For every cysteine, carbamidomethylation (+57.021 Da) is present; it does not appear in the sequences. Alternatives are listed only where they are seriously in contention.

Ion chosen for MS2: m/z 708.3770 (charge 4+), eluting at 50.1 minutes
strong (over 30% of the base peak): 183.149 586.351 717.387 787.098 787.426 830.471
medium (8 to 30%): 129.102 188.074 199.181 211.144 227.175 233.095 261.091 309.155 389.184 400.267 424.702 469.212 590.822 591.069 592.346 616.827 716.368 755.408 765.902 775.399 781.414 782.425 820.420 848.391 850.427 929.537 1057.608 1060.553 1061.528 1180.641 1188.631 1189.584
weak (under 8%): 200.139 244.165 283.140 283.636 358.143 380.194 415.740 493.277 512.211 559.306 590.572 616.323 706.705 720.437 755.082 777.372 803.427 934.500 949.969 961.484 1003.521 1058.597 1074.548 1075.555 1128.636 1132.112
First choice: MEPIPPN[Deamidated]ALVKPNANDAQVLMWRPK
Conf.: 35%
Alternatives: MEPIPPNALVKPNAN[Deamidated]DAQVLMWRPK (confidence 20%); MEPIPPNALVKPN[Deamidated]ANDAQVLMWRPK (confidence 20%); MEPIPPNALVKPNANDAQVLMWRPK picked at isotope +1 (confidence 20%)
Protein: Protein FAM78B (FAM78B, Q5VT40)
Residues: 226-250
Protein's organism: Homo sapiens
Ions assigned, assuming the first: 787.426 (y21(3+)), 830.471 (y6), 717.387 (y5), 183.149 (internal PI-28), 586.351 (y4), 929.537 (y7), 233.095 (a2), 261.091 (b2), 820.420 (y14(2+)), 211.144 (internal PI), 129.102 (y1-18), 1057.608 (y8), 1180.641 (y21(2+)), 400.267 (y3), 244.165 (y2), 755.082 (y20(3+)), 1132.112 (y20(2+)), 512.211 (internal PNAND), 358.143 (b3), 415.740 (y6(2+)), 283.140 (internal PNA), 1128.636 (y9)

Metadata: The sample is from Homo sapiens. Digestion protease: trypsin. The method of fragmentation was HCD.